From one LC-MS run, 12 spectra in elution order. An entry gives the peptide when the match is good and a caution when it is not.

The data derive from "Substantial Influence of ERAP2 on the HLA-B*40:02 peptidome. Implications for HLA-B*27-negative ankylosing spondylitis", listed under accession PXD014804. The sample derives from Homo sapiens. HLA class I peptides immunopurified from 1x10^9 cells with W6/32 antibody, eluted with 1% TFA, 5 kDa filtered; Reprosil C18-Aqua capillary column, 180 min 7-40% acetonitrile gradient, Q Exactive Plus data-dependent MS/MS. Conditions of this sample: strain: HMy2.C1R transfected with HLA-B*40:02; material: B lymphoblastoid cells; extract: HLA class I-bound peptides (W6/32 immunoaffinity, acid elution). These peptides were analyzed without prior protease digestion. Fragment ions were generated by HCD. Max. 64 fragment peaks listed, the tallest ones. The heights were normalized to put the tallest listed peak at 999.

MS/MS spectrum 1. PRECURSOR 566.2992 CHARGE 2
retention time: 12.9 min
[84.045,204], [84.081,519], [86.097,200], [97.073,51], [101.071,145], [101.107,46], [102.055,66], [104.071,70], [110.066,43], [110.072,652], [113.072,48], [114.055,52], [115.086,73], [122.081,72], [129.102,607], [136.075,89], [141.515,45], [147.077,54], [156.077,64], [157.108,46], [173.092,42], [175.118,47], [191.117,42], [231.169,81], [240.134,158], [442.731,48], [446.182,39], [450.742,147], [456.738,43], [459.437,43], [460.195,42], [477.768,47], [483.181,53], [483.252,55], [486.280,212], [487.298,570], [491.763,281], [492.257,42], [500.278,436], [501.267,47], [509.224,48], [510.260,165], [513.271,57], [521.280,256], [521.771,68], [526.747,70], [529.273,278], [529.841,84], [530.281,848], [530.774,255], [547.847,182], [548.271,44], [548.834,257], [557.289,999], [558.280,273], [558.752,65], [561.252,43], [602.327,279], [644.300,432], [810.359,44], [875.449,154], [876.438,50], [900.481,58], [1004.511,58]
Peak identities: no ion series assigned
Top candidate: none found

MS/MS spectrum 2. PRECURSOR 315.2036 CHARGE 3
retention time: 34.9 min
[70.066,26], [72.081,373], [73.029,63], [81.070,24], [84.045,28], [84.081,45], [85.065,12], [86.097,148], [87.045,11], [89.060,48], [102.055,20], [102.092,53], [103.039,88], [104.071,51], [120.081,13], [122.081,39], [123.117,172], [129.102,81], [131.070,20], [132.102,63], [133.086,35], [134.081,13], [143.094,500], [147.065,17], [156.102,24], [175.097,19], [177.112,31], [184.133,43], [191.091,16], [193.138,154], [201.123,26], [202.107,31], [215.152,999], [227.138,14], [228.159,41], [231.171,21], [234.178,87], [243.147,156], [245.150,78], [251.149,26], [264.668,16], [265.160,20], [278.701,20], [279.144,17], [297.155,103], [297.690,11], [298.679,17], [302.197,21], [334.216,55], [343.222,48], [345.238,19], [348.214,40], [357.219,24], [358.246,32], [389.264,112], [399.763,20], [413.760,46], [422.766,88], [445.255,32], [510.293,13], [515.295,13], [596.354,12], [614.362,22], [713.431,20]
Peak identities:
mz,ion
72.081,Imm-V
86.097,Imm-L/I
422.766,y7++
132.102,y1
413.760,y7-H2O++
84.081,Imm-K-NH3
348.214,b6-H2O++
358.246,y6++
84.045,Imm-E-H2O
201.123,a2
357.219,b6++
614.362,b5
231.171,y2
713.431,b6
102.055,Imm-E
298.679,b5-H2O++
515.295,internal ETRK
596.354,b5-H2O
Top candidate: VETRKVVL (fair); VTREVKVL (speculative)
The fragments do not clearly separate these candidates.

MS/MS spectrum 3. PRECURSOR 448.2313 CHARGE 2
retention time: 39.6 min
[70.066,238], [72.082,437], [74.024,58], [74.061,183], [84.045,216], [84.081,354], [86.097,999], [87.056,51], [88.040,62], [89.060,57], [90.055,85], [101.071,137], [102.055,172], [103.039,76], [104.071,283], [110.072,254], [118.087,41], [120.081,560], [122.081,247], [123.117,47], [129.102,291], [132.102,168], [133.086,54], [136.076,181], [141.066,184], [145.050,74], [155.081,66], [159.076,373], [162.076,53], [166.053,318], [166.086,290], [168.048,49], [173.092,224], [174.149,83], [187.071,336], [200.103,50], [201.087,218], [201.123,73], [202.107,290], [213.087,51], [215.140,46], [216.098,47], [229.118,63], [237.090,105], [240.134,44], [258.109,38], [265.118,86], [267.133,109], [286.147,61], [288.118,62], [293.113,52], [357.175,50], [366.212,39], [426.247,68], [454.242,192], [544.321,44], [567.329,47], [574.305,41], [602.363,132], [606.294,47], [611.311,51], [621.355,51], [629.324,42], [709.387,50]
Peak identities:
mz,ion
120.081,Imm-F
72.082,Imm-V
159.076,a2
84.081,Imm-K-NH3
187.071,b2
166.086,y1
84.045,Imm-E-H2O
74.061,Imm-T
102.055,Imm-E
267.133,y2
87.056,Imm-N
611.311,b6-H2O
709.387,y6
357.175,b7-NH3++
629.324,b6
Top candidate: GENKTVTF (speculative)

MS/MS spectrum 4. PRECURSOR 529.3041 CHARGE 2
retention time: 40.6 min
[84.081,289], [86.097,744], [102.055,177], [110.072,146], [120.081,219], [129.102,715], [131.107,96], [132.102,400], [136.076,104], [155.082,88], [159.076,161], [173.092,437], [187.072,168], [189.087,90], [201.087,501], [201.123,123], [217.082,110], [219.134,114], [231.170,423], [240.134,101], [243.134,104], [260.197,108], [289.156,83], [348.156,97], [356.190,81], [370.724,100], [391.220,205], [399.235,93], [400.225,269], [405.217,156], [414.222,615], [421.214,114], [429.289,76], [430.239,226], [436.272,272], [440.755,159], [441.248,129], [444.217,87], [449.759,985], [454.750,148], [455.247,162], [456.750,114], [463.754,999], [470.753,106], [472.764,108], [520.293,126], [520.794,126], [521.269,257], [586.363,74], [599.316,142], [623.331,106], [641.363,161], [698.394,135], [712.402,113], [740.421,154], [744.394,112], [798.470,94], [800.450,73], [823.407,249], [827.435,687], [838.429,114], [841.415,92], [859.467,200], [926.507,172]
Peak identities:
mz,ion
463.754,b8++
86.097,Imm-L/I
827.435,b7
414.222,b7++
231.170,y2
132.102,y1
84.081,Imm-K-NH3
436.272,y7++
102.055,Imm-E
926.507,b8
187.072,b2
455.247,b8-NH3++
159.076,a2
405.217,b7-H2O++
454.750,b8-H2O++
698.394,b6
520.794,precursor-NH3++
520.293,precursor-H2O++
Top candidate: GEKRNLEVL (fair)
Likely also present: AEFLDKHVT (2+, m/z 530.28): b2 201.087, y2 219.134, b3 348.156, y3 356.190, y5 599.316, y6 712.402, b7 841.415, y7 859.467

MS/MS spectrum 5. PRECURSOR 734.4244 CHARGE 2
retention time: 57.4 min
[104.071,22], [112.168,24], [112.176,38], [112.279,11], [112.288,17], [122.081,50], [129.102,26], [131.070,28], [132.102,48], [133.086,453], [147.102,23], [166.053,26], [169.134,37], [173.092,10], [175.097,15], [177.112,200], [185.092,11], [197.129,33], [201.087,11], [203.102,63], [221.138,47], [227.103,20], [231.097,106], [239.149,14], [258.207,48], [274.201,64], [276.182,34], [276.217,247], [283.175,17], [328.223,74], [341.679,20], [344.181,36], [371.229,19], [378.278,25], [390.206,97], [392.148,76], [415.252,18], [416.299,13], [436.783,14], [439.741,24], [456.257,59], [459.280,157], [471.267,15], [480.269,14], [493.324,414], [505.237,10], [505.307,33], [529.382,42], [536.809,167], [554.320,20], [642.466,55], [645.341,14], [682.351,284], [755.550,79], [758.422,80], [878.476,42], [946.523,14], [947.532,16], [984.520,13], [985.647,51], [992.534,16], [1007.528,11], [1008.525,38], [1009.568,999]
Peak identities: no ion series assigned
Top candidate: none found

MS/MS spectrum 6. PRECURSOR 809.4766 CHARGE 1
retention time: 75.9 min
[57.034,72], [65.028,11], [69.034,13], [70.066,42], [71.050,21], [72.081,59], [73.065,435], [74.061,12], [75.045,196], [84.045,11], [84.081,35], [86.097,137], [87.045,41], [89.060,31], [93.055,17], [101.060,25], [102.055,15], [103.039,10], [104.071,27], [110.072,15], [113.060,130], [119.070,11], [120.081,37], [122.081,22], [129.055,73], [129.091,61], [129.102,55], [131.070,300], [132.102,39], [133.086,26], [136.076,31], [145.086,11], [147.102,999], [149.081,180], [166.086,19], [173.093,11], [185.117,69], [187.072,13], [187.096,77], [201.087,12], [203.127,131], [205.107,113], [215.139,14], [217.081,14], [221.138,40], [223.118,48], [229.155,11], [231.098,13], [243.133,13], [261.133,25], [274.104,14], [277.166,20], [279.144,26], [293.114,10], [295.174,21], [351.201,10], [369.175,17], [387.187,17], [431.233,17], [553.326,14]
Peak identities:
mz,ion
86.097,Imm-L/I
72.081,Imm-V
70.066,Imm-P
132.102,y1
369.175,b4
102.055,Imm-E
201.087,b2
229.155,y2
173.093,a2
84.045,Imm-E-H2O
Top candidate: AEAPVLPL (fair)

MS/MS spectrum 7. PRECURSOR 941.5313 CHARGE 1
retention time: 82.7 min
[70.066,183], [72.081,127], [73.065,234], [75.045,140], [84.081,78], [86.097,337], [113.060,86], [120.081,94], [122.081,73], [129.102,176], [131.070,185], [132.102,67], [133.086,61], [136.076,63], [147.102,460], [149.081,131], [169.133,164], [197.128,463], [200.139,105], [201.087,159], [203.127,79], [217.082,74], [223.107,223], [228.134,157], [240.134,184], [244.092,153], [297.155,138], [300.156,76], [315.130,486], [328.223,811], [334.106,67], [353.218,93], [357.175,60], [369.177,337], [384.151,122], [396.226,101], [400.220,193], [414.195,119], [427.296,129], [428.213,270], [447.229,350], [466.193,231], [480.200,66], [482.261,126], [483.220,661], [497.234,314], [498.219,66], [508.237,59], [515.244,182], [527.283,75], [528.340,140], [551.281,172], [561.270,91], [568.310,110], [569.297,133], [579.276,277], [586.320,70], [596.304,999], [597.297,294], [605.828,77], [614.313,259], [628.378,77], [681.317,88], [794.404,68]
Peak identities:
mz,ion
596.304,b6-H2O
328.223,y3
315.130,b3
86.097,Imm-L/I
497.234,b5-H2O
428.213,b4
614.313,b6
400.220,a4
70.066,Imm-P
515.244,b5
201.087,b2
427.296,y4
72.081,Imm-V
586.320,a6
132.102,y1
498.219,b5-NH3
357.175,internal ENL
Top candidate: AENLSVPVI (good)

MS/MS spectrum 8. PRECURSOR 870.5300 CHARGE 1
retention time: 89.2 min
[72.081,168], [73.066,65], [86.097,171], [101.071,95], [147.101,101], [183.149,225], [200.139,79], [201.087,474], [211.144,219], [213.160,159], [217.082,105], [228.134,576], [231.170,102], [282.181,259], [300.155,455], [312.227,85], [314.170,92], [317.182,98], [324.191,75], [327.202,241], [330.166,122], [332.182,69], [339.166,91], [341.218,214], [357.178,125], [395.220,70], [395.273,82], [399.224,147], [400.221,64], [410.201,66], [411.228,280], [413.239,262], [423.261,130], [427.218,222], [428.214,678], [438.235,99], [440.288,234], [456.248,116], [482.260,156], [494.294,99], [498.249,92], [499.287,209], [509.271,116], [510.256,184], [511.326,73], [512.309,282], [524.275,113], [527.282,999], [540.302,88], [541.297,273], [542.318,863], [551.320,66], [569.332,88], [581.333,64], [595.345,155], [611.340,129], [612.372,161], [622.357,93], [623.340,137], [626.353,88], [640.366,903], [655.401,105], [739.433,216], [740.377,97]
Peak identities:
mz,ion
527.282,b5
640.366,b6
428.214,b4
201.087,b2
300.155,b3
327.202,internal VQV
440.288,internal VQVL
739.433,b7
341.218,internal QVL
499.287,a5
510.256,b5-NH3
86.097,Imm-L/I
72.081,Imm-V
612.372,a6
213.160,y2-H2O
623.340,b6-NH3
357.178,internal EVQ
509.271,b5-H2O
456.248,internal EVQV
231.170,y2
101.071,Imm-Q
622.357,b6-H2O
339.166,internal EVQ-H2O
312.227,internal VLV
410.201,b4-H2O
400.221,a4
Top candidate: AEVQVLVL (good)
Likely also present: SELPIAEL (1+, m/z 871.48): b2 217.082, b3 330.166, y3 332.182, b4 427.218, b5 540.302, y5 542.318, b6 611.340, y6 655.401, b7 740.377

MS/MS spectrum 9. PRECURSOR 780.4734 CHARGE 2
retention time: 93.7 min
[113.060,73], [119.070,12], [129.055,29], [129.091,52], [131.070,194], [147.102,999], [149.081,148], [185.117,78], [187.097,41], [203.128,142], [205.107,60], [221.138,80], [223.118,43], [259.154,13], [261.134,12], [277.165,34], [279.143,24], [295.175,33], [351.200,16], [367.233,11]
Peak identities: no ion series assigned
Top candidate: unassigned

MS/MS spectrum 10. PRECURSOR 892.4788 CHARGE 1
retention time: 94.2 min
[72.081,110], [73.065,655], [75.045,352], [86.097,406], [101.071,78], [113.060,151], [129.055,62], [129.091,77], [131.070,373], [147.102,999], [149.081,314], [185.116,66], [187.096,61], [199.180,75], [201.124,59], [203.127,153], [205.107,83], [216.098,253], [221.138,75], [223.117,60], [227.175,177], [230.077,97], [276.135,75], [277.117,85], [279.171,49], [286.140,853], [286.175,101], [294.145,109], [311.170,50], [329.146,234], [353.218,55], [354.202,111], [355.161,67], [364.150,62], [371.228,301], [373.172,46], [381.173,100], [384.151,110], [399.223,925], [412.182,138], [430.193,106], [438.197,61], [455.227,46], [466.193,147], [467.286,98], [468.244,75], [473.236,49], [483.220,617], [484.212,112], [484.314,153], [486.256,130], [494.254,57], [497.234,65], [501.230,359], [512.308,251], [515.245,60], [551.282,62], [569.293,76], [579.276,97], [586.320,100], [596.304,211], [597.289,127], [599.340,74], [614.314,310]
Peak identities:
mz,ion
399.223,b4
286.140,b3
86.097,Imm-L/I
371.228,a4
512.308,b5
484.314,a5
294.145,y2
381.173,y3
101.071,Imm-Q
276.135,y2-H2O
599.340,b6
Top candidate: GDLLISQF (fair)

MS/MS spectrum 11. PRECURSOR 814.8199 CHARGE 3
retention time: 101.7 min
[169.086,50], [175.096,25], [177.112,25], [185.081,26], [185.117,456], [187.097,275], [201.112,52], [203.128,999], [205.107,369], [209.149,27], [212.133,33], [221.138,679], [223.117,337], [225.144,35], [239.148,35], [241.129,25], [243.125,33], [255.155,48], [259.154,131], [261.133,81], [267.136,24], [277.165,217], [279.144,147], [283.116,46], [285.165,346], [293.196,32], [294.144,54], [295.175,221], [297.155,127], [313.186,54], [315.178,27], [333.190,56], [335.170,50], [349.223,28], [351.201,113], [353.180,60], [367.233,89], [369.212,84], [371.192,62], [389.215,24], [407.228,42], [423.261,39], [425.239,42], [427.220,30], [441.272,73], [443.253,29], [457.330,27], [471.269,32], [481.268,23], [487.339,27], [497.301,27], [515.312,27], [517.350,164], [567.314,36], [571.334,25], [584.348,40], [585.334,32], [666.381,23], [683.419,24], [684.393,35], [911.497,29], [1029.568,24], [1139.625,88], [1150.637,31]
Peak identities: no ion series assigned
Top candidate: unassigned

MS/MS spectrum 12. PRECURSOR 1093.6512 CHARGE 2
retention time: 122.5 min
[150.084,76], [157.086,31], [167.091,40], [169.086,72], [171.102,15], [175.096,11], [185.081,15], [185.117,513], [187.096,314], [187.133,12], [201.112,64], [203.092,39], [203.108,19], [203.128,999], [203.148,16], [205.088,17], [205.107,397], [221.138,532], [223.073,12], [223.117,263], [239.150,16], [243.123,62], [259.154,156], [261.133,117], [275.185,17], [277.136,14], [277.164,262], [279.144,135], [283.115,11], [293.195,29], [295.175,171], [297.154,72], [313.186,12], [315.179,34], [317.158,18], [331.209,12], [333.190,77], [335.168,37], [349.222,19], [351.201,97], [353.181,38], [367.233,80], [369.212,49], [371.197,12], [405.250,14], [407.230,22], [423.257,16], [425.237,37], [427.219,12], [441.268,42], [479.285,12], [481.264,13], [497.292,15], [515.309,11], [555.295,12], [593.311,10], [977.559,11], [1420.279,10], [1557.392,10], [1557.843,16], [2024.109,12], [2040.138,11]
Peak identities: no ion series assigned
Top candidate: unknown